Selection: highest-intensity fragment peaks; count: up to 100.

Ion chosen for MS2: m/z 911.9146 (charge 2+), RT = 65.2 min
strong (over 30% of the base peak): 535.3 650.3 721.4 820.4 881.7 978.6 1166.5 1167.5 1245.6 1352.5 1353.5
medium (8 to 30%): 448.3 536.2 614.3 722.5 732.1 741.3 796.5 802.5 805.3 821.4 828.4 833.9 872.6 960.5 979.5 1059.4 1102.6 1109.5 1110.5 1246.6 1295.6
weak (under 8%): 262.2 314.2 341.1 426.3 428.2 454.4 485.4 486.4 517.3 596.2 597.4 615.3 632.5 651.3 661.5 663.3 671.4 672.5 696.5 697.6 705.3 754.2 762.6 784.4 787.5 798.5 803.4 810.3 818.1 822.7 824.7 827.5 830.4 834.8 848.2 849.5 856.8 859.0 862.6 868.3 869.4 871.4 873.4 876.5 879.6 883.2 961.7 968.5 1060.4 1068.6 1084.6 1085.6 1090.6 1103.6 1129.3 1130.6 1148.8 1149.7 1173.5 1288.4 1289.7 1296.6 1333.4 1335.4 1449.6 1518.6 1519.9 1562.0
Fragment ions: 262.2 y2+, 448.3 y4+, 454.4 b4-NH3+, 517.3 y5-H2O+, 535.3 y5+, 536.2 y5+ 13C, 650.3 y6+, 651.3 y6+ 13C, 721.4 y7+, 722.5 y7+ 13C, 732.1 y15-H2O++, 741.3 y15++, 796.5 y16-H2O++, 802.5 y8-H2O+, 805.3 y16++, 820.4 y8+, 821.4 y8+ 13C, 827.5 b8-H2O+, 828.4 b8-NH3+, 833.9 y17++, 960.5 y10-H2O+, 978.6 y10+, 979.5 y10+ 13C, 1084.6 b11-H2O+, 1085.6 b11-NH3+, 1102.6 b11+, 1103.6 b11+ 13C, 1109.5 y11+, 1110.5 y11+ 13C, 1166.5 y12+, 1167.5 y12+ 13C, 1173.5 b12+, 1295.6 y13+, 1296.6 y13+ 13C, 1352.5 y14+, 1353.5 y14+ 13C
Top hit: (carb)-IGEKGEGMSAVADSGESR (prob. 0.85)
Modified residues: carbamylation on the N-terminus
Elemental formula: C71H119N23O31S
Calculated monoisotopic mass: 1821.8163 Da
Mass error: -0.9 ppm
Share of listed intensity explained: 66%
Bond coverage: 14 of 17
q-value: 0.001

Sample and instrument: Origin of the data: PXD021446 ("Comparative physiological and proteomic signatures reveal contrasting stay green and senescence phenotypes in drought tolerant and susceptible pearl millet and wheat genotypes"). The study's record names Triticum aestivum and [Pennisetum] glaucum subsp. monodii. Comparative physiological and proteomic study of drought stress responses in drought-tolerant and susceptible genotypes of pearl millet (843-22B, ICTP8203) and wheat (White Fife, TRI 5630). Roots, leaves and seeds were collected from well-watered control and drought-stressed plants with four biological replicates per condition to define stay-green and senescence proteome signatures. SDS/phenol protein extraction, SDS-PAGE pre-fractionation, in-gel trypsin digestion; 1 µg peptides on EASY-Spray C18 50 cm column, 90 min gradient, nESI-MS/MS on LTQ Orbitrap Elite, top-20 CID data-dependent acquisition; NSAF label-free quantification. Recorded for this sample: extract: total protein, SDS-PAGE pre-fractionated, in-gel tryptic digest. Peptides were produced with trypsin as the protease. These are CID spectra acquired on LTQ Orbitrap Elite. Fragment masses are of low resolution, good to about 0.5 m/z.